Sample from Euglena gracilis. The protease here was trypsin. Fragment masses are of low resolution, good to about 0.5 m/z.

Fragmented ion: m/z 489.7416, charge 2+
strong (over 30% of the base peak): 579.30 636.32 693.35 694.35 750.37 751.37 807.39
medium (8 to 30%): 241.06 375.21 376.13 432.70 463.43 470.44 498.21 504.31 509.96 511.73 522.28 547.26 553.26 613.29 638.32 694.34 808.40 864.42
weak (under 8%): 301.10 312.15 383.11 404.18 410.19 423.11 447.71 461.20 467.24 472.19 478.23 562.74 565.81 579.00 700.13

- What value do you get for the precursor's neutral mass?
  Taking the proton mass 1.00728 off the m/z and then multiplying by 2 gives 977.469 Da.

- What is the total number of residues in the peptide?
  Length: 12 residues.

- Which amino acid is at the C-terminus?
  The residue is arginine (R).

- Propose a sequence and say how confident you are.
    GGGGGGGGFLSR (confidence 99%)

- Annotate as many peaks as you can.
  693.35	y7
750.37	y8
636.32	y6
751.37	y8+i
807.39	y9
579.30	y5
375.21	y3
522.28	y4
808.40	y9+i
694.34	y7+i
432.70	y10^2
864.42	y10
504.31	y4-18
404.18	y9^2
383.11	b7-17
461.20	y11^2

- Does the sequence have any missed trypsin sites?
  The peptide contains none.

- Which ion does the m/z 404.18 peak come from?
  The signal at m/z 404.18 corresponds to y9^2, namely the last 9 residues (GGGGGFLSR), charge 2+.

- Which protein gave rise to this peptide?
  Probable eukaryotic initiation factor 4A (DDX3B, A0AA51UAL8), residues 50 to 61.

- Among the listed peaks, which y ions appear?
  y3, y4, y5, y6, y7, y8, y9, y10 and y11.